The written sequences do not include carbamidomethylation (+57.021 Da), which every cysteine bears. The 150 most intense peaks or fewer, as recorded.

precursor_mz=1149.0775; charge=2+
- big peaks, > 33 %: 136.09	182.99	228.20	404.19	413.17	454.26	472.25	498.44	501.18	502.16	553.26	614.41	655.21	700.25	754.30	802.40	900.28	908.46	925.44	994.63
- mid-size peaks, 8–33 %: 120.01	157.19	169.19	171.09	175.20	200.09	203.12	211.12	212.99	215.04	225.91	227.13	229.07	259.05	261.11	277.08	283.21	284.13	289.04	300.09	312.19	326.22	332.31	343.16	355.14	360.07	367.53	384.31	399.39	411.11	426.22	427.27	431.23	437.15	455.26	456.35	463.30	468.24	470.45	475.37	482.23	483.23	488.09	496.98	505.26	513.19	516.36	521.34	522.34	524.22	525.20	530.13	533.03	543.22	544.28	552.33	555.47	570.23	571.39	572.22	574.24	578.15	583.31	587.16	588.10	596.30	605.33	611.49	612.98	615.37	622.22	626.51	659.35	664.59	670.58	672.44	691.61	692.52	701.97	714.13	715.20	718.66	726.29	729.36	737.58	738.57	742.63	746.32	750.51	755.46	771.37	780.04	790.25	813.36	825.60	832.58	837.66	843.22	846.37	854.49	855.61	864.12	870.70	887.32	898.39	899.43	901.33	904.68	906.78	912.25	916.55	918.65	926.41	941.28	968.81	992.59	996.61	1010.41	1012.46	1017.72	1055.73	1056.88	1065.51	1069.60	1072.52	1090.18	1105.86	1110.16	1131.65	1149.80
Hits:
  NIDEDLAATVADGLGLDLPDAAK [99%]
Chemical formula: C98H161N25O38
Precursor error: -1.3 ppm
Intensity explained: 22%
Backbone bonds with an ion: 14 of 22
Observed mass: 2296.140 Da
Peak assignments:
200.09  a2 or y2-H2O
211.12  b2-NH3
228.20  b2
289.04  y3
326.22  b3-NH3
343.16  b3
404.19  y4
454.26  b4-H2O
472.25  b4
501.18  y5
502.16  y5 isotope
570.23  b5-NH3
587.16  b5
614.41  y6
615.37  y6 isotope
700.25  b6
729.36  y7
754.30  b7-NH3
771.37  b7
899.43  y9
925.44  b9-H2O
1012.46  y10
1069.60  y11

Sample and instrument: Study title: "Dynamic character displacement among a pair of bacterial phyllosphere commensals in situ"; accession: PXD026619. The study's record names Rhizobium sp. Leaf68 and Sphingomonas sp. Leaf257. Digest: trypsin. Acquisition details: instrument Orbitrap Fusion, fragmentation HCD. Fragment m/z values are accurate only to about 0.5.